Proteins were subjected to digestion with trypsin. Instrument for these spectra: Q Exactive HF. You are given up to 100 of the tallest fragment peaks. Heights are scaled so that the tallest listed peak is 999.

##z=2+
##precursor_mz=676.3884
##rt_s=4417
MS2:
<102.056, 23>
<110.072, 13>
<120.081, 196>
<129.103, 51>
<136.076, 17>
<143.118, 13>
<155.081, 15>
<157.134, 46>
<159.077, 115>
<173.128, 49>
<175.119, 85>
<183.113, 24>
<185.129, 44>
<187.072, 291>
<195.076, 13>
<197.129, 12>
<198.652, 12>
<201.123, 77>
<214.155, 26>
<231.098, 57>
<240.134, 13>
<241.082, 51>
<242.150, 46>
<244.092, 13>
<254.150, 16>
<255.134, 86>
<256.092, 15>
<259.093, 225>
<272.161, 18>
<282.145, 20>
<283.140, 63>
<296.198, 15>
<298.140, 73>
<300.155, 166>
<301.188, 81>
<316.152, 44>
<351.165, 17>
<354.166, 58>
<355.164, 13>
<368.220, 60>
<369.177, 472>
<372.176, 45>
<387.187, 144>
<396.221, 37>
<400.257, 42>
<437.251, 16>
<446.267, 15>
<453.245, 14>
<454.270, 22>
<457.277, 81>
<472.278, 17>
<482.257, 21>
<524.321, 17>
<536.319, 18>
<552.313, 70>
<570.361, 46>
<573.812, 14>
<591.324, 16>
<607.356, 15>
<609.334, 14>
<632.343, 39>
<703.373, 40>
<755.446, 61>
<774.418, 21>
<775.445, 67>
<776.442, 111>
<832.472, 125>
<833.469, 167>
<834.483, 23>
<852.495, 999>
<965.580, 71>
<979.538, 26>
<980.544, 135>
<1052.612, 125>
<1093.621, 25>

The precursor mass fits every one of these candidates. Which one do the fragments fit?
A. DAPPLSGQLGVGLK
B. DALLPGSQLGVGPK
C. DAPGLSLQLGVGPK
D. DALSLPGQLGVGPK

Select D (DALSLPGQLGVGPK). Matched b and y ions: 1 for A, 7 for B, 5 for C and 11 for D.

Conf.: 90%
Fragment annotation: {"852.495": "y9+", "369.177": "b4-H2O+", "187.072": "b2+", "300.155": "b3+", "387.187": "b4+", "1052.612": "y11+", "159.077": "a2+", "457.277": "y5+", "301.188": "y3+", "201.123": "int LS", "965.580": "y10+", "552.313": "int PGQLGV", "283.140": "int PGQ", "755.446": "y8+", "129.103": "y1-H2O+", "173.128": "int LS-CO", "570.361": "y6+", "157.134": "int AL-CO", "242.150": "int QL", "185.129": "int AL", "400.257": "y4+", "214.155": "int QL-CO", "183.113": "int LS-H2O", "482.257": "b5-H2O+", "282.145": "b3-H2O+", "272.161": "a3+", "254.150": "int VGP", "155.081": "int PG", "453.245": "int PGQLG"}
Probable co-eluting peptide: EELFGPAAVVYR, charge 2, m/z 675.86; its peaks: y1+ 175.119, b2+ 259.093, b3+ 372.176, y3+ 437.251, y4+ 536.319, y5+ 607.356, y7+ 775.445, y8+ 832.472, y9+ 979.538